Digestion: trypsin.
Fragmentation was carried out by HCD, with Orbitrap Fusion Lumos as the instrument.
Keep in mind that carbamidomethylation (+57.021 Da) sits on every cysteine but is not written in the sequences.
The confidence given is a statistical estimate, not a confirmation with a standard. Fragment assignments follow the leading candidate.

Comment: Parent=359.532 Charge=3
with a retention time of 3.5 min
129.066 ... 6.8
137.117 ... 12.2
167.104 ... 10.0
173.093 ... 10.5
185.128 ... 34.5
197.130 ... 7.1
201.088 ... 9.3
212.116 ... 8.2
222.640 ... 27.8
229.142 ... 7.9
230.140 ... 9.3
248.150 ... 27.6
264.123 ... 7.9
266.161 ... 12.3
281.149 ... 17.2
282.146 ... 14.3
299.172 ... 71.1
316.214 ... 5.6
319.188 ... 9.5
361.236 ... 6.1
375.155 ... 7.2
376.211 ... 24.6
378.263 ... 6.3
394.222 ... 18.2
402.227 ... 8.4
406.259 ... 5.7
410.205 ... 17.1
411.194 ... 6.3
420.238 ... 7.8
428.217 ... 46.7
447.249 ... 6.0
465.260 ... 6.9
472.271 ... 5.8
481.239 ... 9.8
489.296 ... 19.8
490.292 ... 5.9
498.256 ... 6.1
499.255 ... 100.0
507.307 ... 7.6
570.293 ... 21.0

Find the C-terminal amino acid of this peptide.
Arginine, i.e. R.

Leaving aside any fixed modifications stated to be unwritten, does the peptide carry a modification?
Yes. The peptide carries the following: a heavy SILAC label on K2 and a heavy SILAC label on R9.

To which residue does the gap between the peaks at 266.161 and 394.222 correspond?
Measured gap 128.061 versus residue mass 128.059: a match to glutamine (Q).

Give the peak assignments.
185.128 y1, 299.172 y2, 428.217 y3, 499.255 y4, 570.293 y5, 266.161 b2, 394.222 b3, 507.307 b4, 282.146 y2-NH3, 410.205 y3-H2O, 411.194 y3-NH3, 481.239 y4-H2O, 248.150 b2-H2O, 376.211 b3-H2O, 489.296 b4-H2O, 173.093 internal AE-CO, 201.088 internal AE, 378.263 internal K(+8)QL

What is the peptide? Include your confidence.
1. EK(+8)QLAAENR(+10)	99%

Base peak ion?
The peak at m/z 499.255 is y4: the last 4 residues (AENR), charge 1+.

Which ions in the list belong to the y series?
y1, y2, y3, y4 and y5.

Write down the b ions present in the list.
b2, b3 and b4.

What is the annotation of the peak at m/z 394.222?
The ion at m/z 394.222 is b3, corresponding to the first 3 residues (EKQ), charge 1+.